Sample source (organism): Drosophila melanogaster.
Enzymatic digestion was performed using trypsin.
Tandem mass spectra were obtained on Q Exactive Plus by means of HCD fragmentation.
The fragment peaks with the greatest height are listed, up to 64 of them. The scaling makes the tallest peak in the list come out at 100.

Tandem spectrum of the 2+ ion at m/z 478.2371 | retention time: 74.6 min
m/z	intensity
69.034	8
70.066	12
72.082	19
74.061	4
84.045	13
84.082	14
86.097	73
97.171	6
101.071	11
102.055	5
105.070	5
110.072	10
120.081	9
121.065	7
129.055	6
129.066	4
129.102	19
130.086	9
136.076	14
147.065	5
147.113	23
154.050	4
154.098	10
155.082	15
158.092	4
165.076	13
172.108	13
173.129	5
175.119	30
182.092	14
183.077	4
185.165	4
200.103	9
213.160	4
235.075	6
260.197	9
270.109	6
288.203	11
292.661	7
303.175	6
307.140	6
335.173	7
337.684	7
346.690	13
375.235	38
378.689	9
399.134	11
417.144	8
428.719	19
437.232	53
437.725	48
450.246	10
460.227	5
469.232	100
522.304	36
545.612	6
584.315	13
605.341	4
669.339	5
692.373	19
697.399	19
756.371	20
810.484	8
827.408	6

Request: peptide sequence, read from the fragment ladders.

In neutral form, the 2+ precursor at m/z 478.2371 has a mass of 954.460 Da.

y series, read from the C-terminus, starting from water plus a proton (19.018):
y1 175.119: +156.101 = R
y2 288.203: +113.084 = L/I
y3 375.235: +87.032 = S
y4 522.304: +147.069 = F
y5 669.339: +147.035 = M(+15.99)
y6 756.371: +87.032 = S
y7 827.408: +71.037 = A
From the last y ion to the whole peptide (MH+): 128.06 = Q

The spectrum matches QASM(ox)FSLR, whose calculated mass is 954.459 Da. Caveat: nothing in these steps tells L from I.

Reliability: 99%
Fragment matches: imm Q-17 at 84.045; imm L/I at 86.097; a1 at 101.071; imm F at 120.081; y1-17 at 158.092; a2 at 172.108; y1 at 175.119; b2-18 at 182.092; b2-17 at 183.077; b2 at 200.103; internal SM(ox) at 235.075; b3-17 at 270.109; y2 at 288.203; y5-64^2+ at 303.175; y5^2+ at 335.173; y6-64^2+ at 346.690; y3 at 375.235; y6^2+ at 378.689; b4-17 at 417.144; prec-18^2+ at 469.232; y4 at 522.304; y5-64 at 605.341; y5 at 669.339; y6-64 at 692.373; y6 at 756.371; y7 at 827.408